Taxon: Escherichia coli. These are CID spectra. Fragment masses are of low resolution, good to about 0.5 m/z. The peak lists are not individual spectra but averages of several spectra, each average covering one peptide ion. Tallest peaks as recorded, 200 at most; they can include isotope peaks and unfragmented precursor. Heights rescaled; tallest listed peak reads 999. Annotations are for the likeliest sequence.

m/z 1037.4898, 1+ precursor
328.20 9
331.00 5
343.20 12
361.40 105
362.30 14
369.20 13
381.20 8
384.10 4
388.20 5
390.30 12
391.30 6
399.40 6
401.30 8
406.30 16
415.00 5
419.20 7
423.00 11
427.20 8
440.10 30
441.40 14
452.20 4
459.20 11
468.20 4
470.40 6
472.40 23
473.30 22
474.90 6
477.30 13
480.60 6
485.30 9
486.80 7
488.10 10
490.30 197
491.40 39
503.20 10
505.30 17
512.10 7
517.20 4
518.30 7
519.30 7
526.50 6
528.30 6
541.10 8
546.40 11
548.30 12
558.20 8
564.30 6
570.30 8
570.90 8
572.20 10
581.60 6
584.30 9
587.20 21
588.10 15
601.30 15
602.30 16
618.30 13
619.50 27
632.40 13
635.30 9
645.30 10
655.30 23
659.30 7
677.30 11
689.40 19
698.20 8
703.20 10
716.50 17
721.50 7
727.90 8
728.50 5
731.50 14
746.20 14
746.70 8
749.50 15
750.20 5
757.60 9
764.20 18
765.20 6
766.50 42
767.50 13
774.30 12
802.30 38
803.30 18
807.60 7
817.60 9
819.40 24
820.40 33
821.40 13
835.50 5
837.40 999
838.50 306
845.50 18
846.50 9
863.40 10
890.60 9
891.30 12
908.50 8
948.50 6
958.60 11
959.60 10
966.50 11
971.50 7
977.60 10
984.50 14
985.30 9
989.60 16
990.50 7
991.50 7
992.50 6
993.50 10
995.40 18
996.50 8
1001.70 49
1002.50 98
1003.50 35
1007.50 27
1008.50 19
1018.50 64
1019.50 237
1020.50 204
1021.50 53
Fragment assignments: 361.40 [y3 +SVR], 490.30 [y4 +E], 619.50 [y5 +E], 766.50 [y6 +F], 837.40 [y7 +A], 1019.50 [precursor-H2O], 362.30 [y3 iso1], 491.40 [y4 iso1], 767.50 [y6 iso1], 838.50 [y7 iso1]
ID: AEAFEESVR, probability 99%
Modified residues: none
Cleavages seen: 5 of 8
Protein: Oligopeptide transport ATP-binding protein OppD (oppD, P76027)
Position in protein: 140-148
Protein's organism: Escherichia coli